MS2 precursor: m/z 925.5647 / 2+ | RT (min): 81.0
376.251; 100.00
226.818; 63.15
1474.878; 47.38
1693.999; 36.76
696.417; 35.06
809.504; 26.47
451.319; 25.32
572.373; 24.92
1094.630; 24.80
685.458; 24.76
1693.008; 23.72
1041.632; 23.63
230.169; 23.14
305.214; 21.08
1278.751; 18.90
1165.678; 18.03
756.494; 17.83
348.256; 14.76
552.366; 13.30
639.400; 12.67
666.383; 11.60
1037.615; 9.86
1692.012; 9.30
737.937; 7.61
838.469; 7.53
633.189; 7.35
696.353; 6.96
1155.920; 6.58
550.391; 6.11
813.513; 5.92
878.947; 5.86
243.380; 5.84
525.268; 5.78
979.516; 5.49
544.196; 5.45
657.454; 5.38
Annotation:
mz,ion
376.251,b1+
1474.878,y12+
696.417,y4+
809.504,y5+
451.319,y1+
572.373,b3+
1094.630,y8+
685.458,b4+
1041.632,b8+
305.214,tag ion
1278.751,y10+
1165.678,y9+
756.494,b5+
348.256,a1+
552.366,y2+
639.400,y3+
1037.615,y7+
737.937,y12++
813.513,b6+
Likeliest peptide: [TMTpro]-APVLAGLDIGSTK[TMTpro] (confidence 0.99)
Modifications: a TMTpro tag on the N-terminus and a TMTpro tag on K13
Monoisotopic mass: 1849.1170 Da
Matched intensity: 67%
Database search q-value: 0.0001
From protein: Cell division protein FtsA (ftsA, Q6MIG8)
Position in protein: 8-20
Species: Bdellovibrio bacteriovorus
Measured neutral mass: 1849.115 Da
Residues the ladder does not order: P2-V3, L7-D8

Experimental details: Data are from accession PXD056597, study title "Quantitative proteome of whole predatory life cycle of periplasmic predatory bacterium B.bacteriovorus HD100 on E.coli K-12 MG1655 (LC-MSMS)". The analysed material came from Bdellovibrio bacteriovorus HD100. Sample conditions: strain: HD100 and K-12 MG1655; material: cell pellet; genotype: wild type; medium: Ca/HEPES buffer. Proteolytic enzyme: trypsin. The data come from Orbitrap Fusion Lumos.